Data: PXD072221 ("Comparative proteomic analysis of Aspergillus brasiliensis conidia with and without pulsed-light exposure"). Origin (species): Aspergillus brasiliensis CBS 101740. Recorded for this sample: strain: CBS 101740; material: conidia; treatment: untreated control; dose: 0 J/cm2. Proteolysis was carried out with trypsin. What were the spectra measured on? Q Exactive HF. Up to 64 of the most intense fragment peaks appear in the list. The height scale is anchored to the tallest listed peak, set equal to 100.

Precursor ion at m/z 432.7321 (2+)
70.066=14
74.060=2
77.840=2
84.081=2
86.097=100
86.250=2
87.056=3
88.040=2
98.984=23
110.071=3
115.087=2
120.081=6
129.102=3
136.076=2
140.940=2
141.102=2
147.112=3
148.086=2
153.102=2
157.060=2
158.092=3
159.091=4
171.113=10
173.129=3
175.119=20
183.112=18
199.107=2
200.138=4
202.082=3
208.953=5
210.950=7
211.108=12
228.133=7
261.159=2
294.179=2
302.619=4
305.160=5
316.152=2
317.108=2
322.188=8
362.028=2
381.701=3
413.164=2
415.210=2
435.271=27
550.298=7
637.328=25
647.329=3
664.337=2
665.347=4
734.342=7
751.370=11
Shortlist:
* LNSDLFR - 99%
Formula: C38H61N11O12 | Precursor mass error: -0.5 ppm | Bonds covered: 6 of 6 | Protein: Nephrocystin 3-like N-terminal domain-containing protein (ASPBRDRAFT_211648, A0A1L9U3L0) | Species: Aspergillus brasiliensis
Marked peaks:
70.066=14 "unknown"
74.060=2 "unknown"
77.840=2 "unknown"
84.081=2 "unknown"
86.097=100 "imm L/I"
86.250=2 "unknown"
87.056=3 "imm N"
88.040=2 "imm D"
98.984=23 "unknown"
110.071=3 "unknown"
115.087=2 "unknown"
120.081=6 "imm F"
129.102=3 "unknown"
136.076=2 "unknown"
140.940=2 "unknown"
141.102=2 "unknown"
147.112=3 "unknown"
148.086=2 "unknown"
153.102=2 "unknown"
157.060=2 "unknown"
158.092=3 "y1-NH3"
159.091=4 "unknown"
171.113=10 "unknown"
173.129=3 "unknown"
175.119=20 "y1"
183.112=18 "unknown"
199.107=2 "unknown"
200.138=4 "a2"
202.082=3 "NS internal"
208.953=5 "unknown"
210.950=7 "unknown"
211.108=12 "b2-NH3"
228.133=7 "b2"
261.159=2 "LF internal"
294.179=2 "unknown"
302.619=4 "unknown"
305.160=5 "y2-NH3"
316.152=2 "SDL internal"
317.108=2 "NSD internal"
322.188=8 "y2"
362.028=2 "unknown"
381.701=3 "unknown"
413.164=2 "b4-NH3"
415.210=2 "unknown"
435.271=27 "y3"
550.298=7 "y4"
637.328=25 "y5"
647.329=3 "unknown"
664.337=2 "unknown"
665.347=4 "unknown"
734.342=7 "y6-NH3"
751.370=11 "y6"